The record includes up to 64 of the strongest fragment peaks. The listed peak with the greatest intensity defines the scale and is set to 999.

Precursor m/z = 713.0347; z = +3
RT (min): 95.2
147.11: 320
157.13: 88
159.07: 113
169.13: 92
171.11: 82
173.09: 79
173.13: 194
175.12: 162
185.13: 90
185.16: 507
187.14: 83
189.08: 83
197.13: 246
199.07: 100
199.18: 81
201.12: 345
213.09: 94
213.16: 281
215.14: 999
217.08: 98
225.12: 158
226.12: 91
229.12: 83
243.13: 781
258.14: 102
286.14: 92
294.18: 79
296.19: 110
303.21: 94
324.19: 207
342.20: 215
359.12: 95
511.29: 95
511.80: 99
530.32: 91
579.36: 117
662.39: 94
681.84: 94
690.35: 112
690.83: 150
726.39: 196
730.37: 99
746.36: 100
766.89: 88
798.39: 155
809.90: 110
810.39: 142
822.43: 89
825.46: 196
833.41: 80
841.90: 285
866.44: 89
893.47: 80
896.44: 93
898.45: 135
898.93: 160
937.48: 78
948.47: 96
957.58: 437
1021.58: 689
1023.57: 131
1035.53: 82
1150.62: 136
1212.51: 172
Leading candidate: EIVLSSENDEPVVM(ox)YLRK 0.99
Elemental formula: C93H153N23O32S; Backbone bonds with an ion: 12 of 17; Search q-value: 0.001; Precursor neutral mass: 2136.082 Da
Peak assignments: y1 = 147.11, PV-CO internal = 169.13, LS-CO internal = 173.13, IV-CO internal = 185.16, SE-CO internal = 189.08, PV internal = 197.13, SE-H2O internal = 199.07, LS internal = 201.12, IV internal = 213.16, a2 = 215.14, SE internal = 217.08, b2-H2O = 225.12, b2 = 243.13, PVV internal = 296.19, y2 = 303.21, b3-H2O = 324.19, b3 = 342.20, END internal = 359.12, y8++ = 511.29, y8++ M+1 = 511.80, y4 = 579.36, y5-CH4SO = 662.39, y11-NH3++ = 681.84, y11++ = 690.35, y5 = 726.39, y12-NH3++ = 746.36, y13++ = 798.39, y14-CH4SO++ = 809.90, y6 = 825.46, y14++ = 841.90, y8-CH4SO = 957.58, y8 = 1021.58, y9 = 1150.62

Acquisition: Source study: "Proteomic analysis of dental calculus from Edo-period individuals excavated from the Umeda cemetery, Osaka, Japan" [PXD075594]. Sample conditions: organism: Homo sapiens; material: dental calculus (archaeological). Peptides were produced with trypsin as the protease. MS2 spectra: HCD, acquired on Q Exactive Plus.